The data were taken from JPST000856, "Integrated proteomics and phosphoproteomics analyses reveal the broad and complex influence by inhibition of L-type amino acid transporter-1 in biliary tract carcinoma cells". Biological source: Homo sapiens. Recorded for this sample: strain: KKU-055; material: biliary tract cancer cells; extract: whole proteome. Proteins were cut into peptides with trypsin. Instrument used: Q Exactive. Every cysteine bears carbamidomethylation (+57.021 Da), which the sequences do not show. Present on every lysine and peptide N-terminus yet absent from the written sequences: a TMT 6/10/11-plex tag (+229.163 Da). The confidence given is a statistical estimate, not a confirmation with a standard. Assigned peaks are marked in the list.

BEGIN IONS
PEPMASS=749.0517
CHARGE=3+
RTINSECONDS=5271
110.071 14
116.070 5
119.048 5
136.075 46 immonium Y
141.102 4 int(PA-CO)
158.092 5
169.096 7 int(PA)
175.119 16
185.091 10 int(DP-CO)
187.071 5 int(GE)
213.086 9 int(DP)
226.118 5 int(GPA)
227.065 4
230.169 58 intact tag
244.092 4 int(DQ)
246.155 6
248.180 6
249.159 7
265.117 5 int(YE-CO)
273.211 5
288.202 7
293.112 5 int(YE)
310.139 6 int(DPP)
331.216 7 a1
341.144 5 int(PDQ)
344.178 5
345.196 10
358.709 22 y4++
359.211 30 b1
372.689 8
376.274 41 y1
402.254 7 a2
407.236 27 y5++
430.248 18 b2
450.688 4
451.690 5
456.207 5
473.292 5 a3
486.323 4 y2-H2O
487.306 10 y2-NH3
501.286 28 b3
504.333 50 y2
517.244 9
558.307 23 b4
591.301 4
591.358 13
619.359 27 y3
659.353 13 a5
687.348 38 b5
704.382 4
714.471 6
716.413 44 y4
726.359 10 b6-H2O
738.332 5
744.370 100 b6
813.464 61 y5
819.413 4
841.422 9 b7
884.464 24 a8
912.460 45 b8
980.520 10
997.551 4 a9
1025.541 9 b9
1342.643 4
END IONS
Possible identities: {"EAAGEGPALYEDPPDQK": "high"}
PTMs: only the fixed ones; Calculated mass: 2244.1316 Da; Cleavages seen: 14 of 16; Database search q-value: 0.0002; From protein: DNA repair nuclease/redox regulator APEX1 (APEX1, P27695); Species: Homo sapiens; Measured neutral mass: 2244.133 Da